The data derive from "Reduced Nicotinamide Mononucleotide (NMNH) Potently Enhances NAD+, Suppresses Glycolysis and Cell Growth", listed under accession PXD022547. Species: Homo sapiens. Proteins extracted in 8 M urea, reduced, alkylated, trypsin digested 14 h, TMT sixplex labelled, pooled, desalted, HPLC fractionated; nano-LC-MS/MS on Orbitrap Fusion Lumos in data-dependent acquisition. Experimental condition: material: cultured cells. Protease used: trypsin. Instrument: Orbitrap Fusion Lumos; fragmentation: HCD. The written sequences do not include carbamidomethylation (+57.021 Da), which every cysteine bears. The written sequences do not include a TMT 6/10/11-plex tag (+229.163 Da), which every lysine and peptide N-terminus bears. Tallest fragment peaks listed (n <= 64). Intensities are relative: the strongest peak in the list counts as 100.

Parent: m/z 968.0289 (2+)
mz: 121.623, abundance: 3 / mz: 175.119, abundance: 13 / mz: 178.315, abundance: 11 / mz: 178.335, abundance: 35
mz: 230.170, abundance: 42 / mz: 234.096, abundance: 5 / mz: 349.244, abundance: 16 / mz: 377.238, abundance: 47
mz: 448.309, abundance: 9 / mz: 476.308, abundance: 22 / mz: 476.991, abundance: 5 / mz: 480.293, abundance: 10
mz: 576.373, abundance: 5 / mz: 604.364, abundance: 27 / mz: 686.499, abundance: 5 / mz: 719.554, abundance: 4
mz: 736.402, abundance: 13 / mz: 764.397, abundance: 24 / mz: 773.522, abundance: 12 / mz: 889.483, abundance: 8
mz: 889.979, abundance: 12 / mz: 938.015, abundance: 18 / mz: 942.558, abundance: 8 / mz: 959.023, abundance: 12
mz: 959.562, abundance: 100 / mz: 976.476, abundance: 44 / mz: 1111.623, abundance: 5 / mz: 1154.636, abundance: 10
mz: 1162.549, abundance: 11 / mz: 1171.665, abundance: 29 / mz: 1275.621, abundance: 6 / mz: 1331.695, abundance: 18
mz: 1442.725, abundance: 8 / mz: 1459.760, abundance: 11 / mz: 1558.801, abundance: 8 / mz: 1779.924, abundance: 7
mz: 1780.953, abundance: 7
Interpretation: FVQCPDGELQKR
Chance of being right: 99%
Alternatives: none close
PTMs: only the fixed ones
Calculated mass: 1934.0450 Da
Mass error: -0.9 ppm
Explained intensity: 64%
Bonds covered: 8 of 11
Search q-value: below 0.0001
Species: Homo sapiens
Residues whose order the peaks leave open: P5-D6, G7-E8, Q10-K11
Peak assignments:
m/z 175.119: y1
m/z 230.170: whole tag
m/z 349.244: a1
m/z 377.238: b1
m/z 448.309: a2
m/z 476.308: b2
m/z 480.293: y6^2+
m/z 576.373: a3
m/z 604.364: b3
m/z 736.402: a4
m/z 764.397: b4
m/z 773.522: y4
m/z 942.558: y6-NH3
m/z 959.023: p-H2O^2+
m/z 976.476: b6
m/z 1154.636: y8-NH3
m/z 1162.549: b8
m/z 1171.665: y8
m/z 1275.621: b9
m/z 1331.695: y9
m/z 1442.725: y10-NH3
m/z 1459.760: y10
m/z 1558.801: y11